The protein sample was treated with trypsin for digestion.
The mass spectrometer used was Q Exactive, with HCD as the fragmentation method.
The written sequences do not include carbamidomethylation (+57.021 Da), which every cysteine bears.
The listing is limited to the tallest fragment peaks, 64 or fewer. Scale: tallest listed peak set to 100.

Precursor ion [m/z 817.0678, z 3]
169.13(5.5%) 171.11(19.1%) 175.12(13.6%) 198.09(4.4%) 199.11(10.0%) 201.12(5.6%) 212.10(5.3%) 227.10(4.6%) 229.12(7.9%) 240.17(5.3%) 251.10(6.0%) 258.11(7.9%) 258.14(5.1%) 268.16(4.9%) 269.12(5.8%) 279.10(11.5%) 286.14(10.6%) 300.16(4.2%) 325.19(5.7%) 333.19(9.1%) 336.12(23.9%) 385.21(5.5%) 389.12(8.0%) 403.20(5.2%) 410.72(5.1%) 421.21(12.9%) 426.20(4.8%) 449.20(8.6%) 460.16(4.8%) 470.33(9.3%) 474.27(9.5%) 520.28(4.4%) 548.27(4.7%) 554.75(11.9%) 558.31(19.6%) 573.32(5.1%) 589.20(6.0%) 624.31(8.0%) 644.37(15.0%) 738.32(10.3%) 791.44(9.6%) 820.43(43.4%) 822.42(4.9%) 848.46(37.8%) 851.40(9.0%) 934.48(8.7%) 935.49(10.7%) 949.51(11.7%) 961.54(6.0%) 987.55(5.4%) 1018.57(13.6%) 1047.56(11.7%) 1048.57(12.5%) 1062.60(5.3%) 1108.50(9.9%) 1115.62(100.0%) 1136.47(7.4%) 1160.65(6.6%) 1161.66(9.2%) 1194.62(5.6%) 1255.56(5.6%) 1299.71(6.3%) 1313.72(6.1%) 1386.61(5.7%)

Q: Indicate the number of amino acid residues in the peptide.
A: Number of residues: 24.

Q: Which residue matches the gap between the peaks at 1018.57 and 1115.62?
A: The distance between the peaks is 97.05, which fits the residue mass of proline (P), 97.05.

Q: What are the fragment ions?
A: internal GL = 171.11, y1 = 175.12, internal PT = 199.11, internal VE-CO = 201.12, internal NP = 212.10, internal VE = 229.12, a2 = 251.10, internal PGI = 268.16, internal GNP = 269.12, b2 = 279.10, internal DGL = 286.14, internal VEA = 300.16, internal PGIG = 325.19, b3 = 336.12, internal DGLV = 385.21, internal CGGN = 389.12, a4 = 421.21, b4 = 449.20, a5 = 520.28, b5 = 548.27, y11 2+ = 558.31, y6 = 644.37, y7 = 791.44, y8 = 848.46, y9 = 961.54, y10 = 1018.57, y11 = 1115.62, b11 = 1136.47, y13 = 1313.72

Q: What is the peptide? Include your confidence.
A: YDGLVEACGGNPTPGIGFALGVER, 99%
Likely also present: HADNSVNIQEFMIMPVGASSFR, charge 3, m/z 817.39; its peaks: y6 = 624.31, b7 = 738.32, y8 = 820.43, b8 = 851.40, b10 = 1108.50, b11 = 1255.56, b12 = 1386.61